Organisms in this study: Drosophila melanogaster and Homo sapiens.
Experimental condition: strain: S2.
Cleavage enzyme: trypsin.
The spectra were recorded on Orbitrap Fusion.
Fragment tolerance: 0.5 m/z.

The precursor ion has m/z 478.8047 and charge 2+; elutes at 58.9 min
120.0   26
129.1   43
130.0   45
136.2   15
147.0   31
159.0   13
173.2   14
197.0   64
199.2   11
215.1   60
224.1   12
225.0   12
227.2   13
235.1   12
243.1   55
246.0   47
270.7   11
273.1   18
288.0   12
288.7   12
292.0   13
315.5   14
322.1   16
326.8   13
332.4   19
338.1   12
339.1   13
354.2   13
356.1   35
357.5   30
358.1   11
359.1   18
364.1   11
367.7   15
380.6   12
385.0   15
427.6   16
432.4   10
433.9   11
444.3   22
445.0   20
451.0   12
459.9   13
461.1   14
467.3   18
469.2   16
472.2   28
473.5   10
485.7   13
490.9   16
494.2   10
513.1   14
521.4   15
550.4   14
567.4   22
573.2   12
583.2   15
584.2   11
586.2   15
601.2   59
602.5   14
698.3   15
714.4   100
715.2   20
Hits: {"ELLELLVK": "99%"}
Modifications: none
Formula: C45H81N9O13
Error: -0.6 ppm
Matched intensity: 35%
Bond coverage: 6 of 7
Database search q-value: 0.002
Protein: Integrator complex subunit 4 (IntS4, Q9W3E1)
Protein positions: 106-113
Taxon: Drosophila melanogaster
Neutral mass: 955.595 Da
Ions assigned: [(147.0, "y1"), (246.0, "y2"), (359.1, "y3"), (472.2, "y4"), (601.2, "y5"), (714.4, "y6"), (243.1, "b2"), (356.1, "b3"), (338.1, "b3-H2O"), (215.1, "a2"), (715.2, "y6 isotope")]